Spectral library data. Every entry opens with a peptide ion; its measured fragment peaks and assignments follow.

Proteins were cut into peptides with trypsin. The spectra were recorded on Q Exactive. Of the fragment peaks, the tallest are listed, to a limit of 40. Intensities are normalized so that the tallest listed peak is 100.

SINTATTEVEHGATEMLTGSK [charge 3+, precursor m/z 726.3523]
173.129 100 a2
188.103 7 int. NT-CO
198.088 5 int. NT-H2O
198.552 8
199.181 6
201.123 18 b2
216.098 14 int. NT
234.145 7 y2
256.130 4
269.125 4
291.167 12 y3
294.182 4
315.166 6 b3
367.138 5
392.214 23 y4
479.263 4
505.299 8 y5
636.339 9 y6
680.335 6 y13^2
698.399 9
866.433 15 y8
872.412 4 y17-H2O^2
937.465 9 y9
948.517 10
994.488 60 y10
1061.602 10
1131.546 57 y11
1225.656 6
1242.583 7 y12-H2O
1260.590 33 y12
1262.585 5
1359.661 12 y13
1488.702 9 y14
1589.746 20 y15
1690.793 57 y16
1761.831 20 y17
1862.884 15 y18
1941.889 7
1958.912 25 y19-H2O
1976.919 28 y19
P(correct): 0.99